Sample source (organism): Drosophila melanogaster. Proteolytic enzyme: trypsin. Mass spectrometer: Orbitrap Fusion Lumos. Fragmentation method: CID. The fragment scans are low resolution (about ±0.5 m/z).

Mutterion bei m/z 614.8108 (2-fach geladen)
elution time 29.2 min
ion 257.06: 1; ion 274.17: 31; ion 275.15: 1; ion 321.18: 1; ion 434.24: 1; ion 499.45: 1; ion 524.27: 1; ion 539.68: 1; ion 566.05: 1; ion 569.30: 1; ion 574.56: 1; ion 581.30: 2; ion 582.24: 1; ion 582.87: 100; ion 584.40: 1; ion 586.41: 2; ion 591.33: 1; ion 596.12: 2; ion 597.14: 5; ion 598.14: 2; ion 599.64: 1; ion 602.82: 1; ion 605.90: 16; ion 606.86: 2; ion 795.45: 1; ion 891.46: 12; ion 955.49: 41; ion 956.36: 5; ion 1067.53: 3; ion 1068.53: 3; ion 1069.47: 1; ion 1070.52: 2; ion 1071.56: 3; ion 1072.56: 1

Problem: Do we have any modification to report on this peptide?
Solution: Yes, namely a TMTpro tag on the N-terminus and oxidation on M2.

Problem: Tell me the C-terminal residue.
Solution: Arginine, written R.

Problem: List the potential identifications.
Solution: (+304.21)-EM(+15.99)GTTDVR (confidence 0.95)

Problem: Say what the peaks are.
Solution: 955.49 b6, 274.17 y2, 605.90 p-H2O(2+), 956.36 b6 13C

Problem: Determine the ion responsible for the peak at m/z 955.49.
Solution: m/z 955.49 is b6: the first 6 residues (EMGTTD), charge 1+.

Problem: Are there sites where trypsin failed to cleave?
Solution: There are none.